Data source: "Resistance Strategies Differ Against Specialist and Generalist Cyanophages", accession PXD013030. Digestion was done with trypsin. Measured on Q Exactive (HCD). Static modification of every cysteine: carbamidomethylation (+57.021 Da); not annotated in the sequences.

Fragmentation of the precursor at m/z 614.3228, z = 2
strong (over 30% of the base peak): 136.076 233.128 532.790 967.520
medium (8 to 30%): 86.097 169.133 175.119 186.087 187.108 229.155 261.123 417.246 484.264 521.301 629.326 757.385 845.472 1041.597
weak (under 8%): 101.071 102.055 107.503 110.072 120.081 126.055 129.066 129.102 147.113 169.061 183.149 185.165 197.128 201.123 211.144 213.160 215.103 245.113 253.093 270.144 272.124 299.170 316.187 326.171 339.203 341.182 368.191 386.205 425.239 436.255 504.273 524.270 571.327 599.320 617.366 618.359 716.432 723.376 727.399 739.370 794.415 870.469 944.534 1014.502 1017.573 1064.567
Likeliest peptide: YPPLQPDLER (prob. 99%)
Monoisotopic mass: 1226.6295 Da
Precursor mass error: +1.2 ppm
Bond coverage: 7 of 9
Precursor neutral mass: 1226.631 Da
Matched peaks:
mz,ion
86.097,imm. L/I
101.071,imm. Q
102.055,imm. E
136.076,imm. Y
175.119,y1
183.149,int. PL-28
211.144,int. PL
233.128,a2
261.123,b2
326.171,int. PDL
339.203,int. PLQ
417.246,y3
436.255,int. PPLQ
484.264,y8^2
532.790,y9^2
571.327,a5
599.320,b5
629.326,y5
739.370,y6-18
757.385,y6
870.469,y7
967.520,y8
1064.567,y9